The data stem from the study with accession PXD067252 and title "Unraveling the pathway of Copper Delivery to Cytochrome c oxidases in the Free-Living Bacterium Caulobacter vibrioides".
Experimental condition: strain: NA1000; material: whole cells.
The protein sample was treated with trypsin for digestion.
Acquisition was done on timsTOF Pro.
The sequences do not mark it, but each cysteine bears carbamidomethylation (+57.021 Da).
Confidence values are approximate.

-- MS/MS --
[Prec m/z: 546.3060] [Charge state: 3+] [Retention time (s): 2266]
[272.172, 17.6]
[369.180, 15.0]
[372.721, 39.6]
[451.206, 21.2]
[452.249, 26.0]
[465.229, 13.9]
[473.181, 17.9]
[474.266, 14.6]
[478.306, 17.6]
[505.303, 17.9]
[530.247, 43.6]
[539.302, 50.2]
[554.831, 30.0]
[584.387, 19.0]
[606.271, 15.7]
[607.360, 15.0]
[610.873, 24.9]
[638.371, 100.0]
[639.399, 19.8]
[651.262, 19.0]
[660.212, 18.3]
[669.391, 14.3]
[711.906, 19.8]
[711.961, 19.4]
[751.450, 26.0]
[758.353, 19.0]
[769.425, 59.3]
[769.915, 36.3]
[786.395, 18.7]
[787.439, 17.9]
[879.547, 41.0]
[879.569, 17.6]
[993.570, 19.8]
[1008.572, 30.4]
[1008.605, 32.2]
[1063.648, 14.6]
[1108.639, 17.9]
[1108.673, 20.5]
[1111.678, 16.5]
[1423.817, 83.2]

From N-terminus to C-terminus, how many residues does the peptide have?
Its length is 14 residues.

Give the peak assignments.
y4 at 539.302; y5 at 638.371; y6 at 751.450; y7 at 879.547; y8 at 1008.605; y10++ at 610.873; y12++ at 711.906; y13++ at 769.425; b5 at 530.247; b7 at 758.353

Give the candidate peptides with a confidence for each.
* VDSDIVEKLVHINR (99%)

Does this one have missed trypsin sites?
Missed cleavages: 1; C-terminal to K8.

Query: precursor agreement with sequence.
The m/z calculates to 546.3054, so the error is +1.1 ppm.

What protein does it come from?
Small ribosomal subunit protein uS5 (rpsE, B8H4F1), residues 27 to 40.